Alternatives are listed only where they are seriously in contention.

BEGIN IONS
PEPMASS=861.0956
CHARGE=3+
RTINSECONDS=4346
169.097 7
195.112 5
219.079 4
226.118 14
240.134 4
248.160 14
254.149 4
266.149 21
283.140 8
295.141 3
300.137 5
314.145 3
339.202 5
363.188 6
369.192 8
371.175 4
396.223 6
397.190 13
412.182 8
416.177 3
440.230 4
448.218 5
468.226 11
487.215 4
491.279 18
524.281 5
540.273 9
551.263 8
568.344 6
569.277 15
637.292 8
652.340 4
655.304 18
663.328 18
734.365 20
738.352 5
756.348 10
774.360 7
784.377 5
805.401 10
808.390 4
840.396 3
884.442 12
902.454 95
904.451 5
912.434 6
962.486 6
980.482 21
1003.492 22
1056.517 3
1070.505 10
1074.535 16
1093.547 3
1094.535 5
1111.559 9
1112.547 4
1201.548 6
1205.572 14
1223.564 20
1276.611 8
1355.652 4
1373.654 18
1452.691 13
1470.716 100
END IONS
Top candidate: ASLGPQLGAQGMPPAMATPAAGDKDTK
Conf.: 0.65
Alternative assignments: ASIGPQLGAQGMPPAMATPAAGDKDTK (0.30)
I/L variants: identical fragment masses.
Precursor neutral mass: 2580.265 Da
Assignments, taking the likeliest candidate:
mz,ion
1470.716,y15
902.454,y9
1003.492,y10
266.149,PPA internal
734.365,y7
1373.654,y14
663.328,y6
491.279,y4
1074.535,y11
1205.572,y12
248.160,y2
226.118,PQ internal
397.190,MPPA internal
884.442,y9-18
468.226,PPAMA internal
805.401,y8
540.273,PAAGDK internal
1111.559,b12
1276.611,y13
283.140,GPQ internal
412.182,PAAGD internal
169.097,PA internal
363.188,y3
396.223,LGPQ internal
300.137,PAM internal
1094.535,b12-17
195.112,PP internal
339.202,PQL internal
240.134,PAA internal
1355.652,y14-18
254.149,b3-18
371.175,PAMA internal
295.141,y5-17^2+
416.177,GDKD internal
314.145,GAQG internal
1056.517,y11-18
1093.547,b12-18

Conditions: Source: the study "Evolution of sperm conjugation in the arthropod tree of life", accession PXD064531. Sample conditions: organism: Cuerna striata; material: spermatostyles (pooled from several males); extract: SDS-PAGE gel slice, in-gel tryptic digest; fraction: gel slice 3. Digestion: trypsin. The measurements were made on Orbitrap Fusion Lumos.